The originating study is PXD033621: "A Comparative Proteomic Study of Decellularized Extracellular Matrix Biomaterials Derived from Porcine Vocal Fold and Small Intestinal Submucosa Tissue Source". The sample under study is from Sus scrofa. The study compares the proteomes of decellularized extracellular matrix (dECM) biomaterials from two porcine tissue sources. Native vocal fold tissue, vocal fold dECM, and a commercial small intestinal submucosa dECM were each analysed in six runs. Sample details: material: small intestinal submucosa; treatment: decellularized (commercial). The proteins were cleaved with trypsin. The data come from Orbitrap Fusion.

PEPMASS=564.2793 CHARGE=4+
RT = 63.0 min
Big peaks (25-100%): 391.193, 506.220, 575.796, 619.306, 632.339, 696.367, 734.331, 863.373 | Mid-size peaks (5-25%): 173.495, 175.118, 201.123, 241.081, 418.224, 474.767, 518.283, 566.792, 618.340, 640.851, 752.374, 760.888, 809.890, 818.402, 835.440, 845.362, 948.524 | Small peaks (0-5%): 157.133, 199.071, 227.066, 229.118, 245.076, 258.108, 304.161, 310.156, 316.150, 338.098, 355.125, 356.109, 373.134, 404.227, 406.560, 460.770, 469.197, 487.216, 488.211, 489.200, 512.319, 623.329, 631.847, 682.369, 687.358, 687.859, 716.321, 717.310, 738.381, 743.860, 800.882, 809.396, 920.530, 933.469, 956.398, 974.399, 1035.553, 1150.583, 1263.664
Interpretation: IRELEGHISDLQEDLDSER, confident
Modifications: none
Theoretical neutral mass: 2253.0873 Da
Matched intensity: 87%
Backbone bonds with an ion: 13 of 18
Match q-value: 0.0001
Order not shown by the fragments: I1-L4, E5-H7
What each peak is: 175.118 y1; 201.123 internal IS; 227.066 internal ED-H2O; 229.118 internal DL; 245.076 internal ED; 258.108 internal QE; 304.161 y2; 310.156 y5++; 316.150 internal ISD; 355.125 internal QED-H2O; 373.134 internal QED; 391.193 y3; 418.224 b7++; 474.767 b8++; 487.216 y8-H2O++; 488.211 y4-H2O; 506.220 y4; 512.319 b4; 518.283 b9++; 566.792 b10-H2O++; 575.796 b10++; 619.306 y5; 623.329 b11-H2O++; 632.339 b11++; 687.358 b12-H2O++; 687.859 b12-NH3++; 696.367 b12++; 716.321 y6-H2O; 717.310 y6-NH3; 734.331 y6; 752.374 b13-NH3++; 760.888 b13++; 809.396 b14-H2O++; 809.890 b14-NH3++; 818.402 b14++; 835.440 b7; 845.362 y7-H2O; 863.373 y7; 920.530 a8; 948.524 b8; 974.399 y8-NH3; 1035.553 b9; 1150.583 b10; 1263.664 b11